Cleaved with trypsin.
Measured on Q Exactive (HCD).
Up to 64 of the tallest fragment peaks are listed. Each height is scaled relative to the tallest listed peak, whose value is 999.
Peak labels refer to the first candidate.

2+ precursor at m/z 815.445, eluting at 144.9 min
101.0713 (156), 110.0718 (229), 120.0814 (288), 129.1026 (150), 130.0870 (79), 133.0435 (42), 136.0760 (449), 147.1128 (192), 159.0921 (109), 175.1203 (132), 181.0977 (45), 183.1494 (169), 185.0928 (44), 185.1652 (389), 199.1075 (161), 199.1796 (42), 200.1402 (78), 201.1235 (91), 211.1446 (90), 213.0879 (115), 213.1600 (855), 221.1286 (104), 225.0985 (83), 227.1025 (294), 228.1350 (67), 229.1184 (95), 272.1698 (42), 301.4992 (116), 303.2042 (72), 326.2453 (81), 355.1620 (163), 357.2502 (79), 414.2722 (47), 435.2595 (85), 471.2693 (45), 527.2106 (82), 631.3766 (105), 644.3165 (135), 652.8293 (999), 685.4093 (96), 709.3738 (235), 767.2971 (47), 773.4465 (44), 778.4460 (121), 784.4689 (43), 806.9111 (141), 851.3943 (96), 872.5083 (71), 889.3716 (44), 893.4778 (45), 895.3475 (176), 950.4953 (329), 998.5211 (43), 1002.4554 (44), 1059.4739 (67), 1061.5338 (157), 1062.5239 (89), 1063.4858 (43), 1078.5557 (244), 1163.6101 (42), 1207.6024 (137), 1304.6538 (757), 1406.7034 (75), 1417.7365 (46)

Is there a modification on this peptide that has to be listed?
No modifications to list.

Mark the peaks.
101.0713 (immonium Q), 120.0814 (immonium F), 129.1026 (y1-H2O), 130.0870 (y1-NH3), 147.1128 (y1), 183.1494 (internal LP-CO), 185.1652 (a2), 199.1075 (internal PE-CO), 211.1446 (internal LP), 213.1600 (b2), 227.1025 (internal PE), 303.2042 (y3), 326.2453 (b3), 355.1620 (internal PEQ), 527.2106 (internal PEQGD), 631.3766 (y6), 644.3165 (y12-NH3 2+), 652.8293 (y12 2+), 709.3738 (y13 2+), 778.4460 (y7), 893.4778 (y8), 950.4953 (y9), 1061.5338 (y10-NH3), 1078.5557 (y10), 1207.6024 (y11), 1304.6538 (y12), 1417.7365 (y13)

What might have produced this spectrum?
VLLPEQGDFSQLGVK (99%)

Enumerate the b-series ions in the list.
b2 and b3.

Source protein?
U3 small nucleolar RNA-associated protein 13 C-terminal domain-containing protein (RCJMB04_2i1, Q5ZMD3, Gallus gallus), residues 244 to 258; the same sequence is also encoded elsewhere (other genes: 1).